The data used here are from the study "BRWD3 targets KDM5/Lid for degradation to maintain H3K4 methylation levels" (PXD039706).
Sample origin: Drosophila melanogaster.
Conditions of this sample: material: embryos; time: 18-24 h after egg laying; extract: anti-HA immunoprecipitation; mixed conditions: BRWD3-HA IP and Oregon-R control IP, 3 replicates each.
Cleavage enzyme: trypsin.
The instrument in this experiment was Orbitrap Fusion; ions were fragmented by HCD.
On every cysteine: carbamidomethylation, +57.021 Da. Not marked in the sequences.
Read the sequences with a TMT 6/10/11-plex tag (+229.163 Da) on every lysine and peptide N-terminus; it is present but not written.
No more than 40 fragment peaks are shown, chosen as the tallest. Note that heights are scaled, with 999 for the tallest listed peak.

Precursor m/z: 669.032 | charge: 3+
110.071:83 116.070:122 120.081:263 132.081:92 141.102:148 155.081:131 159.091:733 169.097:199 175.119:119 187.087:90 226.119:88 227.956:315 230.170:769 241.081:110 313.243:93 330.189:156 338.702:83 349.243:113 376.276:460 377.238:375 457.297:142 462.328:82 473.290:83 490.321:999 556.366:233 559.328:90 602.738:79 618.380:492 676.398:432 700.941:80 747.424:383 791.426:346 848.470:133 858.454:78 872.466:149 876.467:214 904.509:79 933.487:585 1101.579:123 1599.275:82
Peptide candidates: {"FIQEEGPALDWNK": "very high"}
Modifications: only the fixed ones
Theoretical neutral mass: 2004.0722 Da
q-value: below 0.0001
Precursor neutral mass: 2004.074 Da
Residues whose order the peaks leave open: P7-A8, W11-N12
Ions assigned: 490.321: b2, 230.170: whole tag, 159.091: W immonium, 933.487: b6, 618.380: b3, 376.276: y1, 676.398: y3, 747.424: b4, 377.238: b1, 791.426: y4, 120.081: F immonium, 876.467: b5, 169.097: int PA, 330.189: y3-NH3 2+, 141.102: int PA-CO, 848.470: a5, 155.081: int GP, 1101.579: b8, 349.243: a1, 226.119: int GPA, 338.702: y3 2+, 473.290: y2-NH3, 462.328: a2, 904.509: y5, 858.454: b5-H2O